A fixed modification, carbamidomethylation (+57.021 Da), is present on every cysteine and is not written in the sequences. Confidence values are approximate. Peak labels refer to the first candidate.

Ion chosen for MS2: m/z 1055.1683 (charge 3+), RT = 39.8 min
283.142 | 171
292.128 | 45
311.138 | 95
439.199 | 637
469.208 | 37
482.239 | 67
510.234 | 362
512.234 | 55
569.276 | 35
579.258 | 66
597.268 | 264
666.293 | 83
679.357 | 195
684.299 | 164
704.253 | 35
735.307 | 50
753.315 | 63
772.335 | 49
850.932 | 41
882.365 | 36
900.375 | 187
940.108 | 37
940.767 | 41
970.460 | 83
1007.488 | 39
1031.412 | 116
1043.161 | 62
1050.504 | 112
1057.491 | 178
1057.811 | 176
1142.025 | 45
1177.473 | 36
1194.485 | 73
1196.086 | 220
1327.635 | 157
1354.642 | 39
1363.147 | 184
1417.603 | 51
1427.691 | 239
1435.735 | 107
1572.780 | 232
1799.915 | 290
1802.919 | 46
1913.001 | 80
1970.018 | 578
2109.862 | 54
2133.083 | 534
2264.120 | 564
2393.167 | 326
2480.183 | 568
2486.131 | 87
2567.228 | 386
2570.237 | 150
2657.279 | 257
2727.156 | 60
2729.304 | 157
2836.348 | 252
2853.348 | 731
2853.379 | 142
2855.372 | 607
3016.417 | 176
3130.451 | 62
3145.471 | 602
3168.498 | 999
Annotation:
- 283.142: a2
- 292.128: int(YQ)
- 311.138: b2
- 439.199: b3
- 482.239: a4
- 510.234: b4
- 569.276: a5
- 579.258: b5-H2O
- 597.268: b5
- 666.293: b6-H2O
- 679.357: y5
- 684.299: b6
- 753.315: b7-H2O
- 850.932: y14++
- 882.365: b8-H2O
- 900.375: b8
- 1031.412: b9
- 1142.025: b20++
- 1194.485: b10
- 1327.635: y23++
- 1354.642: y24-NH3++
- 1363.147: y24++
- 1435.735: y12
- 1572.780: y13
- 1799.915: y15
- 1913.001: y16
- 1970.018: y17
- 2133.083: y18
- 2264.120: y19
- 2393.167: y20
- 2480.183: y21
- 2567.228: y22
- 2836.348: y25-NH3
- 2853.348: y25
- 3016.417: y26
Best candidate: FYQASSSEMYGLVQHPIQSETTPFYPR
P(correct): 0.99
Molecular formula: C144H207N35O44S
Precursor mass error: +2.3 ppm
Matched intensity: 63%
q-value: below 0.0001
Observed mass: 3162.483 Da
Stretches of unproven order: P16-E20, P23-R27

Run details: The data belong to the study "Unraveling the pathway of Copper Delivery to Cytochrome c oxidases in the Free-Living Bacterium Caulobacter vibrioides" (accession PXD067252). The origin of the sample is Caulobacter vibrioides NA1000. Washed cell pellets lysed by pressure disruption with 0.01% SDS; FASP with DTT/iodoacetamide and overnight trypsin digestion; nanoElute C18 25 cm nano-LC coupled to timsTOF Pro, DDA-PASEF, Mascot search. Sample details: strain: NA1000; material: whole cells. The peptides come from proteins digested with trypsin. Analysis was carried out on timsTOF Pro.